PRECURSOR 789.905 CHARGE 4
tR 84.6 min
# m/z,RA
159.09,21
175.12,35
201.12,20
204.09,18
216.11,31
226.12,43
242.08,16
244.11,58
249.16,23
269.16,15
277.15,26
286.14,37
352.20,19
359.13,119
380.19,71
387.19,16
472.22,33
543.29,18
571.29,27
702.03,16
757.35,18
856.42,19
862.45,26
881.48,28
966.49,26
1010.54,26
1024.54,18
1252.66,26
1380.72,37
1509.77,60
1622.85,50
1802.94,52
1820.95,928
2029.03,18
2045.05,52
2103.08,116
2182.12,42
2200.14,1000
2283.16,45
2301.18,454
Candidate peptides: {"GWDLVDAVTPGPQPTLEQLEEGGPRPLER": "99%"}
Elemental formula: C139H218N38O46
Cleavages seen: 16 of 28
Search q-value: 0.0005
Source protein: Inverted formin-2 (INF2, Q27J81)
Species: Homo sapiens
Measured neutral mass: 3155.591 Da
Stretches of unproven order: G1-W2, D6-A7, G11-Q13, L19-E20, E21-E28
Fragment annotation: 2200.14 y20, 1820.95 y16, 2301.18 y21, 359.13 b3, 2103.08 y19, 380.19 int PGPQ, 1509.77 y13, 244.11 b2, 1802.94 y16-H2O, 1622.85 y14, 2283.16 y21-H2O, 226.12 int PQ, 2182.12 y20-H2O, 286.14 int VDA, 1380.72 y12, 175.12 y1, 472.22 b4, 216.11 a2, 571.29 b5, 966.49 y17-NH3^2, 862.45 y15^2, 1010.54 y9, 1252.66 y11, 159.09 imm W, 201.12 int VT, 856.42 b8, 2029.03 y18-NH3, 757.35 b7, 543.29 a5, 387.19 int DAVT

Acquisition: Organisms in this study: Homo sapiens and Mus musculus. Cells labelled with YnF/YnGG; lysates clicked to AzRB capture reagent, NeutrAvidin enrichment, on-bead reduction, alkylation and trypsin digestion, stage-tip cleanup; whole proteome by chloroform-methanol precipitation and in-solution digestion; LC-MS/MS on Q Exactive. Proteolysis was carried out with trypsin. Acquisition was done on Q Exactive.